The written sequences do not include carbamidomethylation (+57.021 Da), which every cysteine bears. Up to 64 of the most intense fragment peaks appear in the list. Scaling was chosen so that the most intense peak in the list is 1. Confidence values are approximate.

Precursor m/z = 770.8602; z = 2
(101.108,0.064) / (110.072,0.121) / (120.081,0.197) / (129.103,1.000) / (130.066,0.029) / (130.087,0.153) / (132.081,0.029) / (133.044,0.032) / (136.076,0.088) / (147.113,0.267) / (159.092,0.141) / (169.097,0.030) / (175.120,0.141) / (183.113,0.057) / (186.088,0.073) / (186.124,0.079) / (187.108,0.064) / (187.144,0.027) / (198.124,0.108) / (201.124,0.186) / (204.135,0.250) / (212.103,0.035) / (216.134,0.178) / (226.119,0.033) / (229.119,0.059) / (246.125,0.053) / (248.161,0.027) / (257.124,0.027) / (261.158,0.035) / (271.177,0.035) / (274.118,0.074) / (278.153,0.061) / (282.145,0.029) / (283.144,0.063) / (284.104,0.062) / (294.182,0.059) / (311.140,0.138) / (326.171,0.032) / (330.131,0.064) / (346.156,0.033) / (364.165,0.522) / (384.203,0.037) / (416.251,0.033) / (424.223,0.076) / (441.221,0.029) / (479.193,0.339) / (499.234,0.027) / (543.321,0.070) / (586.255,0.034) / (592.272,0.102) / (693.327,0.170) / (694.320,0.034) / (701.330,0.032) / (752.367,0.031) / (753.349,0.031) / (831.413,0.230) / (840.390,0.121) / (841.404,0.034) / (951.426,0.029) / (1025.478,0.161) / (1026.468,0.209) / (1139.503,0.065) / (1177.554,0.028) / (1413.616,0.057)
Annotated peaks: 147.113: y1, 204.135: y2, 364.165: y3, 479.193: y4, 592.272: y5, 693.327: y6, 840.390: y7, 1025.478: y9, 1139.503: y10, 216.134: b2, 701.330: b6, 1177.554: b10, 129.103: y1-H2O, 130.087: y1-NH3, 186.124: y2-H2O, 187.108: y2-NH3, 346.156: y3-H2O, 951.426: y8-NH3, 198.124: b2-H2O, 384.203: b3-H2O, 499.234: b4-NH3, 101.108: a1, 186.088: int GQ, 201.124: int ID-CO, 229.119: int ID, 246.125: int SW-CO, 274.118: int SW, 120.081: imm(F), 133.044: imm(C(cam)), 159.092: imm(W)
Assignment: KSWNGQFTIDCGK
Confidence in the match: 99%
Alternatives: none found
Modifications: only the fixed ones
Precursor mass error: -5.3 ppm
Share of listed intensity explained: 69%
Protein's organism: Neurospora crassa
Stretches of unproven order: K1-S2, G5-Q6

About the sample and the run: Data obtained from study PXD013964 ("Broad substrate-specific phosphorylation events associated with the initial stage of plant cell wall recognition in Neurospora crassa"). Species of origin: Neurospora crassa. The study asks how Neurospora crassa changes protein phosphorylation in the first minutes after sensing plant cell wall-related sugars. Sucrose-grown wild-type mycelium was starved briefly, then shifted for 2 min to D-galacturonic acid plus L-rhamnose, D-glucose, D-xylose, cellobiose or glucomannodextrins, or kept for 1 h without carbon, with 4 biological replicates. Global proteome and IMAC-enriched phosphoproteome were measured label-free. The sample: strain: FGSC 2489; genotype: wild type; medium: Vogel's salts, pre-grown on 2% sucrose; treatment: D-xylose; dose: 2 mM; time: 2 minute. Enzyme used for proteolysis: trypsin. Spectrometer: Q Exactive.